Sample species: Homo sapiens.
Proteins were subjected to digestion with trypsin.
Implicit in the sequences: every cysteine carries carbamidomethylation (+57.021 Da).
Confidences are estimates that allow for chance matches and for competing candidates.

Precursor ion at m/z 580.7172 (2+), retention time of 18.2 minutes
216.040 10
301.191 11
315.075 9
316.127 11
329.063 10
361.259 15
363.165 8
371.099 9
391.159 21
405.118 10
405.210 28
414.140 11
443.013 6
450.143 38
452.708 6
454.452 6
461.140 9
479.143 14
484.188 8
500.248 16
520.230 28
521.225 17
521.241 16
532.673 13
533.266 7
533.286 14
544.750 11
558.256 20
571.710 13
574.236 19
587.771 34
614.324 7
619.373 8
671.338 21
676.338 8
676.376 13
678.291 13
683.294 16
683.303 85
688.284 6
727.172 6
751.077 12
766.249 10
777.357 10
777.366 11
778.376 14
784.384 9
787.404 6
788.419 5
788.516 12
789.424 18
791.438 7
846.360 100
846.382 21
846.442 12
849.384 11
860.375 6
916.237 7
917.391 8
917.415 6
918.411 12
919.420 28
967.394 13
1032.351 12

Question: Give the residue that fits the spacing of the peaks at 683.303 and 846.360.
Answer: Between the peaks lies a gap of 163.057, matching tyrosine (Y), for which the residue mass is 163.063.

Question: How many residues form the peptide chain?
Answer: Peptide length = 8 residues.

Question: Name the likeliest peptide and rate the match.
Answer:
  Y[Phospho]AYYDTER: 99%

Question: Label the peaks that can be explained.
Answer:
a1	216.040
b2	315.075
y3	405.210
a3	450.143
y4	520.230
prec-H2O^2	571.710
y5	683.303
y6	846.360
y7	917.391

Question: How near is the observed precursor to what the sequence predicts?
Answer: m/z (calc) = 580.7184; error = -2.1 ppm.

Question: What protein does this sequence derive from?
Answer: Eukaryotic translation initiation factor 3 subunit F (EIF3F, O00303), residues 239 to 246.

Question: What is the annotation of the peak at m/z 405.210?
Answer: The signal at m/z 405.210 corresponds to y3, namely the last 3 residues (TER), charge 1+.

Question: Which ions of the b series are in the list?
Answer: b2.